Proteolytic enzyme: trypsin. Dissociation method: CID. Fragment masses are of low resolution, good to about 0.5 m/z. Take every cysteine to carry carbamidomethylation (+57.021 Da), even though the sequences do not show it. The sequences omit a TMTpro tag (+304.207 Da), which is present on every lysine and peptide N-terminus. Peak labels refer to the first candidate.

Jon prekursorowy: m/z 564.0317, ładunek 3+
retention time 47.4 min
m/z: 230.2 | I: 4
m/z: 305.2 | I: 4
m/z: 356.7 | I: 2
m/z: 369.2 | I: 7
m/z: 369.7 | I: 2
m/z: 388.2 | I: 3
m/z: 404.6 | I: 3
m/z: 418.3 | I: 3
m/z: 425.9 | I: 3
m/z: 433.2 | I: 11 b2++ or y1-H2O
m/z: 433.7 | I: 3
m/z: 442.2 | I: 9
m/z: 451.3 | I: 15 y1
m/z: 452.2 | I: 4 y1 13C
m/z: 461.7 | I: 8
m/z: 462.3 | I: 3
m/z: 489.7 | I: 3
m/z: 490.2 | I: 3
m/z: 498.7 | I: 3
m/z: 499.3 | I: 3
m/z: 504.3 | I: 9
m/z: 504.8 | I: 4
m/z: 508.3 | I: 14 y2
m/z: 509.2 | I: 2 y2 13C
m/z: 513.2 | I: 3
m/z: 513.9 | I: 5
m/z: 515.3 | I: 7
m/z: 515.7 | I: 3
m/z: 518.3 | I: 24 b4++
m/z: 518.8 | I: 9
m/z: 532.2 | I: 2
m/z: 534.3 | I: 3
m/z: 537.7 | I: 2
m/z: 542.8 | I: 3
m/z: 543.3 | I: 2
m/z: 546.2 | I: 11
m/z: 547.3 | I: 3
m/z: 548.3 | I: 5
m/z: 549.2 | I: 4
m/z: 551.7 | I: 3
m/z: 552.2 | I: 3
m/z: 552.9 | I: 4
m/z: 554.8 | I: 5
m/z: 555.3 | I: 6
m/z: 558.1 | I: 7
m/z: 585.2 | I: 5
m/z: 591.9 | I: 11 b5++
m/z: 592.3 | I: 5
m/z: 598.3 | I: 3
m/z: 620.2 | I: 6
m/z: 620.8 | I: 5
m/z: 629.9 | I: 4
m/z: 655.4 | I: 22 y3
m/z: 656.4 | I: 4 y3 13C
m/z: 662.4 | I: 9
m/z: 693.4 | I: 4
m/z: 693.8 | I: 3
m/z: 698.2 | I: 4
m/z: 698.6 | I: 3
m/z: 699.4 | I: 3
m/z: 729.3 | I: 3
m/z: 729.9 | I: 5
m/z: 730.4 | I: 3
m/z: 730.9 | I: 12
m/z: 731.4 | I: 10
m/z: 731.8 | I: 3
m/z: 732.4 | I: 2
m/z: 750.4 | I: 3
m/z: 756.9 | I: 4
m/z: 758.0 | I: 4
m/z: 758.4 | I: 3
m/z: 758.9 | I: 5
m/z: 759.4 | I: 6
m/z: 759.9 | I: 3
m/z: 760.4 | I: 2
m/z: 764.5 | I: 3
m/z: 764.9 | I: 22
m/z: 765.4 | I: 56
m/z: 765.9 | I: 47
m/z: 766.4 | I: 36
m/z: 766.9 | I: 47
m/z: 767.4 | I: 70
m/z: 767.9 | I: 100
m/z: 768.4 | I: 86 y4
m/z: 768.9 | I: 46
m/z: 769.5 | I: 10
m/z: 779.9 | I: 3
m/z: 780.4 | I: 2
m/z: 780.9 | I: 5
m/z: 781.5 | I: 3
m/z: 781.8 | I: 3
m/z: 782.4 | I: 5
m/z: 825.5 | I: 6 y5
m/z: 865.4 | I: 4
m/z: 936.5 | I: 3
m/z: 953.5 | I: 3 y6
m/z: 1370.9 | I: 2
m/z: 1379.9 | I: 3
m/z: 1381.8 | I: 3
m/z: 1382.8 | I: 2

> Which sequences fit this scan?
KQGIFGK (99%)